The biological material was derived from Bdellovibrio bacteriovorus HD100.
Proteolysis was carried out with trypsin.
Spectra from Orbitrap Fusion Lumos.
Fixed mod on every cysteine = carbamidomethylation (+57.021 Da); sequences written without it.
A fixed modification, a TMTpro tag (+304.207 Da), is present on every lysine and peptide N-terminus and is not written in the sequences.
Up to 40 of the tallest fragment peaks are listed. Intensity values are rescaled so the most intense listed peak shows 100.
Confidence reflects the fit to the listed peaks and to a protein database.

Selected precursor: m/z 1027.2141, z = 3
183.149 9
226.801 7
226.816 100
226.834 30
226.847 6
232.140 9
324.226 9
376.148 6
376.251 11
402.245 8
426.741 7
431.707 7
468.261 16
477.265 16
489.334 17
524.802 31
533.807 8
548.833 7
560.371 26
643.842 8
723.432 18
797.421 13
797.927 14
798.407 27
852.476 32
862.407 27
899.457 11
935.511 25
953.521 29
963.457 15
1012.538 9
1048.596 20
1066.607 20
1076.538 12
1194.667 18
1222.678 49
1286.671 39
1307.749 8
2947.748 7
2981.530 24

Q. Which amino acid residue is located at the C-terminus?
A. Arginine, i.e. R.

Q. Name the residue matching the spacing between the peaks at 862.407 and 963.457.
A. The step is 101.050; threonine (T) has residue mass 101.048 and matches it.

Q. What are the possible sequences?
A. AIAYETIQLDNGSLPLLTPM[Oxidation]SEVAGR
Confidence in the match: almost certain

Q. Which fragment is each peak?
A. 232.140: y2 | 324.226: internal LPL | 376.251: b1 | 402.245: y4 | 431.707: y8(2+) | 489.334: b2 | 560.371: b3 | 643.842: y12(2+) | 723.432: b4 | 798.407: y8-CH4SO | 852.476: b5 | 862.407: y8 | 899.457: y9-CH4SO | 935.511: b6-H2O | 953.521: b6 | 963.457: y9 | 1012.538: y10-CH4SO | 1048.596: b7-H2O | 1066.607: b7 | 1076.538: y10 | 1194.667: b8 | 1222.678: y12-CH4SO | 1286.671: y12 | 1307.749: b9

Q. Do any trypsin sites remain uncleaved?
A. No.

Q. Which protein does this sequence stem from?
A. Alanine dehydrogenase (alaDH, Q6MKC3), residues 114 to 139.

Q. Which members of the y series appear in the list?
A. y2, y4, y8, y9, y10 and y12.

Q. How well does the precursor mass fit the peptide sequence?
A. The error is -0.9 ppm relative to the theoretical m/z of 1027.2150.